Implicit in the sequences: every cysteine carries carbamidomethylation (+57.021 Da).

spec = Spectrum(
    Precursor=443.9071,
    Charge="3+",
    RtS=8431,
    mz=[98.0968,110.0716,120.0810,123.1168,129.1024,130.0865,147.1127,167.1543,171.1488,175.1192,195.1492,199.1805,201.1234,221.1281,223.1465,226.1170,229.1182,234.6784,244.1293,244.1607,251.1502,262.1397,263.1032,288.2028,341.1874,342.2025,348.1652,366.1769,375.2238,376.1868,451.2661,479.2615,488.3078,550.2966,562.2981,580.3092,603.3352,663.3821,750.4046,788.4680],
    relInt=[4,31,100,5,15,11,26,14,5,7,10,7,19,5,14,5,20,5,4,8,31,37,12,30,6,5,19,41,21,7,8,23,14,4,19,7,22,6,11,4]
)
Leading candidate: HLDLTFDLLDK
Posterior probability: 0.99
Mods: none
Mass error: +1.4 ppm
Matched intensity: 78%
Backbone bonds with an ion: 9 of 10
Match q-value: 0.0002
From protein: Probable 4-aminobutyrate aminotransferase, mitochondrial (gta-1, Q21217)
Residues: 468-478
Taxon: Caenorhabditis elegans
Precursor neutral mass: 1328.699 Da
Matched peaks: F immonium at 120.0810, b_3 at 366.1769, y_2 at 262.1397, H immonium at 110.0716, b_2 at 251.1502, y_1 at 147.1127, b_4 at 479.2615, y_5 at 603.3352, y_3 at 375.2238, int. LD at 229.1182, int. LD-CO at 201.1234, b_5-H2O at 562.2981, b_3-H2O at 348.1652, y_1-H2O at 129.1024, y_4 at 488.3078, int. FD at 263.1032, y_6 at 750.4046, y_1-NH3 at 130.0865, a_4 at 451.2661, b_5 at 580.3092, int. FDL at 376.1868, int. LDL at 342.2025, y_2-H2O at 244.1293

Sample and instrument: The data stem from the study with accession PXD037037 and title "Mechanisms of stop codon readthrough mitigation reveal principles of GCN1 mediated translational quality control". Organisms in this study: Caenorhabditis elegans and Homo sapiens. The protease used was trypsin. Spectra were acquired by HCD fragmentation; the instrument was Q Exactive HF.